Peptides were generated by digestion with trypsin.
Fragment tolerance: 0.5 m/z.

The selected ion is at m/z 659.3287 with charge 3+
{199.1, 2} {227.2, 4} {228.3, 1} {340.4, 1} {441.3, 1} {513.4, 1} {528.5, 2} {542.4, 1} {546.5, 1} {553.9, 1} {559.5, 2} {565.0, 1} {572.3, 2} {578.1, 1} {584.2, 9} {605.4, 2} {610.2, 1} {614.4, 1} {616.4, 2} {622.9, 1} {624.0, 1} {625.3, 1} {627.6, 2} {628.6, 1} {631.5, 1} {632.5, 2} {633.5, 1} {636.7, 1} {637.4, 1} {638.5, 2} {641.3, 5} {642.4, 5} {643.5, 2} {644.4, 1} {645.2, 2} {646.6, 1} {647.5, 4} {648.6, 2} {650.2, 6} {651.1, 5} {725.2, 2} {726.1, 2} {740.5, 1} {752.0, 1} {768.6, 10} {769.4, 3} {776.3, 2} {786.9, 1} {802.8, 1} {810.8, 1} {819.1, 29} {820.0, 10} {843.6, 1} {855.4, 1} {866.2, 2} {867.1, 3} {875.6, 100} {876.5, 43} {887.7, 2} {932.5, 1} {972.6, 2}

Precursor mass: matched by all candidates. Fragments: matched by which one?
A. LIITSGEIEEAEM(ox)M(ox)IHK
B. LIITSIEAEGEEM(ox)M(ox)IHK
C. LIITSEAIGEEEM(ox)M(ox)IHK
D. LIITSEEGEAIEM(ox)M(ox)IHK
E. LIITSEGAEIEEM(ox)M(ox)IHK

D
Matched b and y ions per candidate: 11 for A, 11 for B, 10 for C, 13 for D and 11 for E.

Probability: 98%
Fragment annotation: b2 at 227.2 | y15(3+) at 584.2 | y12(2+) at 725.2 | y13(2+) at 768.6 | y14(2+) at 819.1 | y15(2+) at 875.6